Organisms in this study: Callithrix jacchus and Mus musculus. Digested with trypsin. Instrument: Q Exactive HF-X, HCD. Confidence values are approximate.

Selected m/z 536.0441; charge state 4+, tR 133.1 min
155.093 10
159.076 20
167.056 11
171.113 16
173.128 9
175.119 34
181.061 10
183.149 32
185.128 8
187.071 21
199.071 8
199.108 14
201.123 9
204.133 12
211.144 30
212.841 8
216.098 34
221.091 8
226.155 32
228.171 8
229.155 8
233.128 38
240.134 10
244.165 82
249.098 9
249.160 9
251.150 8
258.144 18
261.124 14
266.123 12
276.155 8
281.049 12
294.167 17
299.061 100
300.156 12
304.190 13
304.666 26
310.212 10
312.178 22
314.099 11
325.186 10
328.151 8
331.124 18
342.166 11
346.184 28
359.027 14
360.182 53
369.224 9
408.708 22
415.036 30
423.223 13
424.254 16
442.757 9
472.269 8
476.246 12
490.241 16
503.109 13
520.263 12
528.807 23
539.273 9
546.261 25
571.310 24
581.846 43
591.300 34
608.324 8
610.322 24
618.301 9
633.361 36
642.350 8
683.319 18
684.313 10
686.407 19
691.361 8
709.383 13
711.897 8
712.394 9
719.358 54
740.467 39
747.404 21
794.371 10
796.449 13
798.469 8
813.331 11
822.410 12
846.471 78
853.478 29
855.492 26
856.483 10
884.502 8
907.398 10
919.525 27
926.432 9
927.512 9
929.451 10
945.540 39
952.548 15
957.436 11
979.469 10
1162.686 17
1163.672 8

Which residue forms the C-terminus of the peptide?
K = lysine.

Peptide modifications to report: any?
Modifications to report: none.

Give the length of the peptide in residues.
A total of 19 residues.

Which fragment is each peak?
244.165 (y2 +PK); 571.310 (y5 +PTE); 796.449 (y7 +PK); 853.478 (y8 +G); 952.548 (y9 +V); 1162.686 (y11 +PL); 581.846 (y11²⁺); 711.897 (y13²⁺ +PY); 294.167 (b2 +HR); 520.263 (b4 +PE); 591.300 (b5 +A); 719.358 (b6 +Q); 360.182 (b6²⁺); 408.708 (b7²⁺ +P); 979.469 (b8 +Y); 490.241 (b8²⁺); 226.155 (y2-H2O); 276.155 (b2-H2O); 691.361 (a6); 310.212 (int(PLV)); 328.151 (int(PTE)); 424.254 (int(PKPT)); 712.394 (y13²⁺+i)

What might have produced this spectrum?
{"HRPEAQPYPLVGPKPTEPK": 0.99}
Likely also present: HQAFEAELHANADR (3+), giving 175.119 (y1); 266.123 (b2); 546.261 (y5); 683.319 (y6); 684.313 (b6); 926.432 (b8)